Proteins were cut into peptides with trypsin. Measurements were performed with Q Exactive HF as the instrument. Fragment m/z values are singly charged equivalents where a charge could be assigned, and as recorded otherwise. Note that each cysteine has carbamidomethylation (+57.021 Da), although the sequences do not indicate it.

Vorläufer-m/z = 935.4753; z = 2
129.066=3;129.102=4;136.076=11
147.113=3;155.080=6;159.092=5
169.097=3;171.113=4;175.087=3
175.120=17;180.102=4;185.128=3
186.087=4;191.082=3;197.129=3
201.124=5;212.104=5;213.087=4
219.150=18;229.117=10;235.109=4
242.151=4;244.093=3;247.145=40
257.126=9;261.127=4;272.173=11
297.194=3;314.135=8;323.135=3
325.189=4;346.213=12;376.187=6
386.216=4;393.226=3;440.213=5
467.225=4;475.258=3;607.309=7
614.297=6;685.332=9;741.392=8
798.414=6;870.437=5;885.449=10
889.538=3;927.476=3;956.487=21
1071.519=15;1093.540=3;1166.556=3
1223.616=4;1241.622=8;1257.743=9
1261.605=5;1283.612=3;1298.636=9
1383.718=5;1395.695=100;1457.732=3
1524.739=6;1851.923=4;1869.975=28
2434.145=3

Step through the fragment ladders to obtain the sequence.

The precursor sits at m/z 935.4753 with charge 2+, so the neutral mass is 1868.936 Da.

y series, C-terminal end first, starting from the mass of water plus a proton (19.018):
y1 175.120: +156.102 = R
y3 467.225: +292.105 = a mass that would fit E + Y
y4 614.297: +147.072 = F
y5 685.332: +71.035 = A
y6 798.414: +113.082 = L/I
y7 885.449: +87.035 = S
y8 956.487: +71.038 = A
y9 1071.519: +115.032 = D
y11 1241.622: +170.103 = a mass that would fit A + V, or G + L/I
y12 1298.636: +57.014 = G
y13 1395.695: +97.059 = P
y14 1524.739: +129.044 = E
Last y ion to whole peptide (MH+): 345.20 = a gap that this step does not resolve

Reading from the N-terminal end, the b series starts at a proton (1.007):
b2 247.145: +246.138 = a mass that would fit F + V
b3 346.213: +99.068 = V
b4 475.258: +129.045 = E

The steps fix <gap 246.138>VEPG<gap 170.103>DASLAF<gap 292.105>R, where a mass stands for residues that they leave open. Each L may be isoleucine.

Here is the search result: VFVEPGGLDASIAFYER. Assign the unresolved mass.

246.138 Da is VF, whose residues add up to 246.137.
170.103 Da is GL, whose residues add up to 170.106.
292.105 Da is YE, whose residues add up to 292.106.
The whole peptide comes to 1868.931 Da, against 1868.936 measured.

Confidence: 0.99
Peak labels:
  1395.695 y13
  247.145 b2
  956.487 y8
  219.150 a2
  175.120 y1
  1071.519 y9
  346.213 b3
  136.076 imm Y
  885.449 y7
  229.117 internal VE
  1298.636 y12
  685.332 y5
  1241.622 y11
  376.187 internal FVE
  798.414 y6
  614.297 y4
  1524.739 y14
  212.104 internal PGG
  440.213 internal PGGLD
  201.124 internal SI
  171.113 internal GL
  325.189 internal PGGL
  467.225 y3
  1223.616 y11-H2O
  475.258 b4
  185.128 internal IA